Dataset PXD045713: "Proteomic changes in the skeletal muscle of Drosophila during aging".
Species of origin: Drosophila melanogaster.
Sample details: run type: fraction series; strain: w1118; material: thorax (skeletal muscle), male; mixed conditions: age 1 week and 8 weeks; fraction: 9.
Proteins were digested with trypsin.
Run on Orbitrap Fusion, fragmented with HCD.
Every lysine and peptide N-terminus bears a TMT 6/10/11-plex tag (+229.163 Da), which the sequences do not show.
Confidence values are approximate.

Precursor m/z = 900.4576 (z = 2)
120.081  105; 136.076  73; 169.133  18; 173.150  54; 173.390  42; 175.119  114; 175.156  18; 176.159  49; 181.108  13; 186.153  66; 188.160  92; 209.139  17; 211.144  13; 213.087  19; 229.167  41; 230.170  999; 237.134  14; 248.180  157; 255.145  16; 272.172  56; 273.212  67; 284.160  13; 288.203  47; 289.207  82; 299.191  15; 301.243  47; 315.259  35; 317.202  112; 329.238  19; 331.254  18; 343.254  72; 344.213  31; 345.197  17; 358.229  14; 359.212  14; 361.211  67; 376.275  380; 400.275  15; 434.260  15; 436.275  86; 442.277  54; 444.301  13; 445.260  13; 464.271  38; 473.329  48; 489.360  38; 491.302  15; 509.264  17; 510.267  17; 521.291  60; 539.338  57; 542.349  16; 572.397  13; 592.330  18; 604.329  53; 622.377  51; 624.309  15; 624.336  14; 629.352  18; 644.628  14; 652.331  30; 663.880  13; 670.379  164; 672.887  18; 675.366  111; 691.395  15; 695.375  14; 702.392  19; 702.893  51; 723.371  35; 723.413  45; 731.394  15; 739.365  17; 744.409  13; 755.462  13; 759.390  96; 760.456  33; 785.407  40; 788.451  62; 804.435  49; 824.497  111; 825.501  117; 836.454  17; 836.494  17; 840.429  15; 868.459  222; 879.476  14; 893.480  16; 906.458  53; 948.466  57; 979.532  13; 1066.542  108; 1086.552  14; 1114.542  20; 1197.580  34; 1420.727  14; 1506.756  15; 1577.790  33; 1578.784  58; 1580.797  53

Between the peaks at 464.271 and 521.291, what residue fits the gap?
Taking the difference yields 57.020, in agreement with glycine (G), residue mass 57.021.

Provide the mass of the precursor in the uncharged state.
1798.901 Da [(m/z − 1.00728) × 2].

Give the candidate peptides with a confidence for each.
SFGM[Oxidation]AIYDMYK [98%]

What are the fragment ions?
120.081 = Imm-F | 136.076 = Imm-Y | 230.170 = intact tag | 289.207 = a1 | 317.202 = b1 | 376.275 = y1 | 436.275 = a2 | 464.271 = b2 | 521.291 = b3 | 539.338 = y2 | 604.329 = b4-CH4SO | 670.379 = y3 | 675.366 = b5-CH4SO | 739.365 = b5 | 785.407 = y4 | 788.451 = b6-CH4SO | 868.459 = precursor-CH4SO²⁺ | 948.466 = y5 | 1066.542 = b8-CH4SO | 1197.580 = b9-CH4SO

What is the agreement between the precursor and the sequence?
The computed m/z is 900.4593; the error is therefore -1.8 ppm.

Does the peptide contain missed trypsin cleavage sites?
There are none.

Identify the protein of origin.
Probable cytochrome P450 6d5 (Cyp6d5, Q9VFP1), residues 51 to 61.

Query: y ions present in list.
y1, y2, y3, y4 and y5.